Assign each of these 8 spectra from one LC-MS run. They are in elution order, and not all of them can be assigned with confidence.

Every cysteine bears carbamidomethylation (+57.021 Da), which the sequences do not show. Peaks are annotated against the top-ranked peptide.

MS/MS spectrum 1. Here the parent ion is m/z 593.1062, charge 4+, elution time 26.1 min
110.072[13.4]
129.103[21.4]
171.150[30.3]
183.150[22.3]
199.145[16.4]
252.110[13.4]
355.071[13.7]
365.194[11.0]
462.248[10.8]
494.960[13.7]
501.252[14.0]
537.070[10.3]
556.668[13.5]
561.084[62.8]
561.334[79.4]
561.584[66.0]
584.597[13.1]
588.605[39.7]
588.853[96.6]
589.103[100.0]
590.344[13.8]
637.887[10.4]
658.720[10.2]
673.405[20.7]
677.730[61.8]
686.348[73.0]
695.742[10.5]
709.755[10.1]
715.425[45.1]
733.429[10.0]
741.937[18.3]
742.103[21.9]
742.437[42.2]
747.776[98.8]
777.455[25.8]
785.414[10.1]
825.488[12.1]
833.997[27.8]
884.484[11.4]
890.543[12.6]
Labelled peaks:
m/z 589.10: parent-NH3++++ isotope
m/z 747.78: y21+++
m/z 588.85: parent-NH3++++
m/z 561.33: y21++++ isotope
m/z 561.58: y21++++ 2nd isotope
m/z 561.08: y21++++
m/z 677.73: y19+++
m/z 715.43: y20+++
m/z 588.61: parent-H2O++++
m/z 834.00: y15++
m/z 777.46: y14++
m/z 673.41: y12++
m/z 741.94: y13++
m/z 590.34: b6
m/z 494.96: y13+++
m/z 252.11: internal-GGH
m/z 110.07: imm(H)
m/z 890.54: y16++
m/z 825.49: y15-NH3++
m/z 365.19: internal-IGGH
m/z 462.25: internal-PIGGH
m/z 637.89: y11++
m/z 658.72: y18+++
m/z 733.43: y13-NH3++
Top candidate: KPIGGHILAHASTTRISLRKGR
Confidence: 0.90
Formula: C103H181N37O27 | Matched intensity: 72% | Backbone bonds with an ion: 10 of 21

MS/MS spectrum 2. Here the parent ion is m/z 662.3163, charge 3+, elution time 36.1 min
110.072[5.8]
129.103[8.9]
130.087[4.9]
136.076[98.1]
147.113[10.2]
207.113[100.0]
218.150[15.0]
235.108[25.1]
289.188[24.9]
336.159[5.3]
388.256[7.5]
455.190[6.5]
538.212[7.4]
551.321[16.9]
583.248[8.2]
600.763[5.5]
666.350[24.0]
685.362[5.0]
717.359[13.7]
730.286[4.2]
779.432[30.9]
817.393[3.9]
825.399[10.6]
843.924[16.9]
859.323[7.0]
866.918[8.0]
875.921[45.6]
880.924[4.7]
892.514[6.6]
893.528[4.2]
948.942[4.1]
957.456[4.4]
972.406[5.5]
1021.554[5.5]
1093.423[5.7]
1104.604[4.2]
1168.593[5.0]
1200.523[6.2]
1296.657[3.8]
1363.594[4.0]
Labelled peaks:
m/z 207.11: a2
m/z 136.08: imm(Y)
m/z 875.92: y15++
m/z 779.43: y7
m/z 235.11: b2
m/z 289.19: y3
m/z 666.35: y6
m/z 843.92: y15-CH4SO++
m/z 551.32: y5
m/z 218.15: y2
m/z 717.36: y12++
m/z 825.40: y14++
m/z 147.11: y1
m/z 129.10: y1-H2O
m/z 866.92: y15-H2O++
m/z 388.26: y4
m/z 538.21: b9-H2O++
m/z 892.51: y8
m/z 455.19: internal-TSEH
m/z 110.07: imm(H)
m/z 1093.42: b9
m/z 1021.55: y9
m/z 336.16: b3
m/z 1168.59: y10
m/z 685.36: y12-CH4SO++
m/z 130.09: y1-NH3
m/z 957.46: y16++
m/z 948.94: y16-NH3++
m/z 1296.66: y11
Top candidate: AYTSEHQM(ox)ELLDYVAAK
Confidence: 0.99
Formula: C87H133N21O30S | Matched intensity: 90% | Backbone bonds with an ion: 15 of 16

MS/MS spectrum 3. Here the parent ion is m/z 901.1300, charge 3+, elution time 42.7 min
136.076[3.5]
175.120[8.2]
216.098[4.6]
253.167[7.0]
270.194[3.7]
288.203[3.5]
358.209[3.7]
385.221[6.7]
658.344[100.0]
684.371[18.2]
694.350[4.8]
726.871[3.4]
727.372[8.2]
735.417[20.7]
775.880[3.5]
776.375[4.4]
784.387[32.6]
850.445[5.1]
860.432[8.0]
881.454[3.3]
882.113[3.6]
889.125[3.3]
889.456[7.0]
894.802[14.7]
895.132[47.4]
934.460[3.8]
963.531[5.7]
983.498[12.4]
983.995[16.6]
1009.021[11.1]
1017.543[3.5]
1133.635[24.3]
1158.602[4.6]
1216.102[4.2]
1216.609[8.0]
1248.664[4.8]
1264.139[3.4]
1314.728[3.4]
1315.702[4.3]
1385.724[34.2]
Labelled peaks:
m/z 658.34: b11++
m/z 895.13: parent-NH3+++
m/z 1385.72: y12
m/z 784.39: b13++
m/z 1133.64: y10
m/z 735.42: y6
m/z 684.37: b6
m/z 984.00: b17++ isotope
m/z 894.80: parent-H2O+++
m/z 983.50: b17++
m/z 1009.02: y17++
m/z 727.37: b12++ isotope
m/z 175.12: y1
m/z 860.43: b15-H2O++
m/z 1216.61: y21++ isotope
m/z 253.17: b2-NH3
m/z 385.22: b3
m/z 963.53: y8
m/z 850.45: y7
m/z 1248.66: y11
m/z 1158.60: y20++
m/z 776.38: b13-NH3++ isotope
m/z 1216.10: y21++
m/z 270.19: b2
m/z 775.88: b13-NH3++
m/z 136.08: imm(Y)
m/z 726.87: b12++
Top candidate: LRDIADRFNVDHDAVLDNVLYAR isolated at M+1
Confidence: 0.90
Formula: C118H186N36O37 | Matched intensity: 89% | Backbone bonds with an ion: 10 of 22

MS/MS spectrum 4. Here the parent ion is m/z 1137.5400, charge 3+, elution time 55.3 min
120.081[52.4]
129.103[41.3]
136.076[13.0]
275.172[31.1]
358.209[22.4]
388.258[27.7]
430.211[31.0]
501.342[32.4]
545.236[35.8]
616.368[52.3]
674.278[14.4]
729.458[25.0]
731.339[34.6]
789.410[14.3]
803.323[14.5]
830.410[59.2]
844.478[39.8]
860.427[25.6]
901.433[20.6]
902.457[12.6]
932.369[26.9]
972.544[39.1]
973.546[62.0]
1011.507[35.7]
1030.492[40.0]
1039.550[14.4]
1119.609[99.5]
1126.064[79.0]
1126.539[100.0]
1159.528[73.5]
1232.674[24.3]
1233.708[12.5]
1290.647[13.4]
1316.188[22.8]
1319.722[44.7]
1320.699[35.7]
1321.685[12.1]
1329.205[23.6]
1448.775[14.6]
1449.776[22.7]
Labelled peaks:
m/z 1119.61: y9
m/z 1126.06: y19++
m/z 1159.53: b10
m/z 973.55: y8 isotope
m/z 830.41: b7
m/z 120.08: imm(F)
m/z 616.37: y5
m/z 1319.72: y11
m/z 129.10: y1-H2O
m/z 1030.49: b9
m/z 844.48: y7
m/z 972.54: y8
m/z 545.24: internal-PGFQD
m/z 731.34: b6
m/z 501.34: y4
m/z 275.17: y2
m/z 430.21: internal-PGFQ
m/z 388.26: y3
m/z 729.46: y6
m/z 1232.67: y10
m/z 1449.78: y12 isotope
m/z 901.43: b8
m/z 1448.78: y12
m/z 674.28: internal-PGFQDE
m/z 789.41: y13++
Top candidate: MKEDQVVAEEPGFQDEEESLFQDIDLLQK isolated at M+1
Confidence: 0.80
Also possible: MKEDQVVAEEPGFQ(deam)DEEESLFQDIDLLQK, 0.10
Deamidation and a 13C precursor both add about 1 Da.

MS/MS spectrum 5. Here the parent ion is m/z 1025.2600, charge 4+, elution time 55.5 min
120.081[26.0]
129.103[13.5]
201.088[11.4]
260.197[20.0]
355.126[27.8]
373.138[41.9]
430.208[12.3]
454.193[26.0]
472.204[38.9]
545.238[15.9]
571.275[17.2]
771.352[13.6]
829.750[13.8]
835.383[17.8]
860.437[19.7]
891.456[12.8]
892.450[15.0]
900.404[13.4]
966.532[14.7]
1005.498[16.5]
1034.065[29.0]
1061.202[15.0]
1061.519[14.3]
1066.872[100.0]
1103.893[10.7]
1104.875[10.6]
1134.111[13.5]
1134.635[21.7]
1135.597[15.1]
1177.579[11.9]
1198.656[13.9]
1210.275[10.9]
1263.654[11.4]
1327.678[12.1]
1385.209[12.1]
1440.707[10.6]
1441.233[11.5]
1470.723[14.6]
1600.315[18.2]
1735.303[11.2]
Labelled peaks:
m/z 1066.87: y28+++
m/z 373.14: b3
m/z 472.20: b4
m/z 1034.07: y18++
m/z 355.13: b3-H2O
m/z 454.19: b4-H2O
m/z 120.08: imm(F)
m/z 260.20: y2
m/z 571.28: b5
m/z 545.24: internal-PGFQD
m/z 966.53: y9
m/z 1198.66: y21++
m/z 771.35: b7
m/z 1134.11: y20++
m/z 129.10: y1-H2O
m/z 900.40: b8
m/z 430.21: internal-PGFQ
m/z 1327.68: y23++
m/z 1385.21: y24++
m/z 201.09: internal-AE
m/z 1440.71: y25-NH3++
Top candidate: EDQVVAEEPGFQDEEESLFQDIDLLQKHGINVADIK
Confidence: 0.90
Formula: C179H277N45O65 | Matched intensity: 64% | Backbone bonds with an ion: 12 of 35

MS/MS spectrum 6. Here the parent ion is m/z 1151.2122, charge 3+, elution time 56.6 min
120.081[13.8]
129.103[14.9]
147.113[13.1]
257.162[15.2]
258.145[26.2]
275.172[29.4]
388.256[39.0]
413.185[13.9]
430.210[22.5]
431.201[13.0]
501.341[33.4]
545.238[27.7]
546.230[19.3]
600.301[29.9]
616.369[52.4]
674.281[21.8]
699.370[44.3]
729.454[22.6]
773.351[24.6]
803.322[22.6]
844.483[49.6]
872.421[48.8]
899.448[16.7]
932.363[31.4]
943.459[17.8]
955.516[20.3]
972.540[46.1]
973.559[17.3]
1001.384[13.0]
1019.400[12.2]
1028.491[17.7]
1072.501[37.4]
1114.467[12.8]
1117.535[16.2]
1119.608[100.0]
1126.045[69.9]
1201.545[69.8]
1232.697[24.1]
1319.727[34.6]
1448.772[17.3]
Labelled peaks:
m/z 1119.61: y9
m/z 1126.05: y19++
m/z 1201.55: b10
m/z 616.37: y5
m/z 844.48: y7
m/z 872.42: b7
m/z 972.54: y8
m/z 388.26: y3
m/z 1072.50: b9
m/z 1319.73: y11
m/z 501.34: y4
m/z 275.17: y2
m/z 545.24: internal-PGFQD
m/z 258.15: y2-NH3
m/z 773.35: b6
m/z 1232.70: y10
m/z 729.45: y6
m/z 430.21: internal-PGFQ
m/z 674.28: b5
m/z 955.52: y8-NH3
m/z 546.23: b4
m/z 943.46: b8
m/z 1448.77: y12
m/z 1117.54: y19-NH3++
m/z 257.16: y2-H2O
m/z 129.10: y1-H2O
m/z 413.19: b3-H2O
m/z 120.08: imm(F)
m/z 147.11: y1
m/z 431.20: b3
Top candidate: (ac)-MKEDQVVAEEPGFQDEEESLFQDIDLLQK
Confidence: 0.99
Formula: C150H231N35O56S | Matched intensity: 81% | Backbone bonds with an ion: 20 of 28

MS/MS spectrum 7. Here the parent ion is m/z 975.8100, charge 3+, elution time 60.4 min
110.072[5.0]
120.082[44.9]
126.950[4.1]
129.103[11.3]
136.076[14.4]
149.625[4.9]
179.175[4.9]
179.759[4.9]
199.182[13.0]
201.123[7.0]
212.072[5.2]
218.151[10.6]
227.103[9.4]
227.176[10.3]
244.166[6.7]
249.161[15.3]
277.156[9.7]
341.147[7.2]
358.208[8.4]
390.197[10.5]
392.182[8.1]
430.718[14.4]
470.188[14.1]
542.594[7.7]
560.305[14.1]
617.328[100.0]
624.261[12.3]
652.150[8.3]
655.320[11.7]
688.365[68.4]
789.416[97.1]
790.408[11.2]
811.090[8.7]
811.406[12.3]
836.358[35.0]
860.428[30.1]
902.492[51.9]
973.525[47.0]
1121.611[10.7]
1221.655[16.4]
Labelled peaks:
m/z 617.33: y7
m/z 789.42: y9
m/z 688.37: y8
m/z 902.49: y10
m/z 973.53: y11
m/z 120.08: imm(F)
m/z 1221.66: y13
m/z 249.16: internal-IY-CO
m/z 136.08: imm(Y)
m/z 470.19: internal-PENE
m/z 560.31: y6
m/z 129.10: y1-H2O
m/z 218.15: y2
m/z 390.20: y4
m/z 277.16: internal-IY
m/z 227.10: internal-PE
m/z 392.18: internal-IYD
m/z 341.15: internal-PEN
m/z 201.12: y2-NH3
Top candidate: IAKIYDSPEM(ox)PENEATFAITAGGIGDAK
Confidence: 0.90
Formula: C128H201N31O45S | Matched intensity: 71% | Backbone bonds with an ion: 9 of 27

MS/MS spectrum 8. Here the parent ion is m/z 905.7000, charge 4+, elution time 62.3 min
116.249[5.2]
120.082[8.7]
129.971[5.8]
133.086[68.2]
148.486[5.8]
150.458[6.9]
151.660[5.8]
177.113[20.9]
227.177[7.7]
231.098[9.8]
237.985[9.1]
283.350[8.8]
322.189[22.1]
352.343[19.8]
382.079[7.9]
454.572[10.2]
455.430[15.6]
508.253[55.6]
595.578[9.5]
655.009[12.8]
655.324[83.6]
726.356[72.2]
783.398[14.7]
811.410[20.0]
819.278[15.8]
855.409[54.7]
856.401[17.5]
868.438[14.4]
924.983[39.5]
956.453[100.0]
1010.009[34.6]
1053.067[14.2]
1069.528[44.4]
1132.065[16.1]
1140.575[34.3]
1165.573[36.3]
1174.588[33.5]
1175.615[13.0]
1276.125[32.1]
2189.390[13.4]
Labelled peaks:
m/z 956.45: y8
m/z 655.32: y5
m/z 726.36: y6
m/z 508.25: y4
m/z 855.41: y7
m/z 1069.53: y9
m/z 1165.57: b22-H2O++
m/z 1010.01: b19++
m/z 1140.58: y10
m/z 1174.59: b22++
m/z 322.19: y2
m/z 783.40: b22+++
m/z 231.10: internal-TE
m/z 120.08: imm(F)
m/z 227.18: internal-LL
Top candidate: MVFHITTGSQEFDKLLGGGIESMAITEAFGEFR isolated at M+1
Confidence: 0.90
Formula: C162H248N40O50S2 | Matched intensity: 60% | Backbone bonds with an ion: 10 of 32

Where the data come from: This sample is of Homo sapiens origin. Digestion enzyme: trypsin. Which fragmentation method? HCD.